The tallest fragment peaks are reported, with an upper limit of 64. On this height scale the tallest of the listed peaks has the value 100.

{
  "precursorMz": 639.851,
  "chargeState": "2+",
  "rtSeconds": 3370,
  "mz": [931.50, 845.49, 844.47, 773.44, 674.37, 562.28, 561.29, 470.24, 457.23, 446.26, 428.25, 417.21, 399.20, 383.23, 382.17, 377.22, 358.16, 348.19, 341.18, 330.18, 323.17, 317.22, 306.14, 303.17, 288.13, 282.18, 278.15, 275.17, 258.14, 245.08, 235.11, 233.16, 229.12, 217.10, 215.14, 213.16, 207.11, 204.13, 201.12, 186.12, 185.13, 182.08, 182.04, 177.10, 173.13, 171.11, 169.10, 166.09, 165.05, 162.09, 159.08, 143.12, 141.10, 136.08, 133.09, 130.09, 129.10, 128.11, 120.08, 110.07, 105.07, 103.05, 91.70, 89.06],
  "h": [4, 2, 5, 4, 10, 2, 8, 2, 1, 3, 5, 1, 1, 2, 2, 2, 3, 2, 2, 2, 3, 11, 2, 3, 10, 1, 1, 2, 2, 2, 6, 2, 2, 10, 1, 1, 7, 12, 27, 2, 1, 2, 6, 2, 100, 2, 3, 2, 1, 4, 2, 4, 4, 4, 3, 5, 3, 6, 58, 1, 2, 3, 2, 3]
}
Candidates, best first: unknown

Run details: The proteins were cleaved with trypsin. Fragmentation mode: HCD.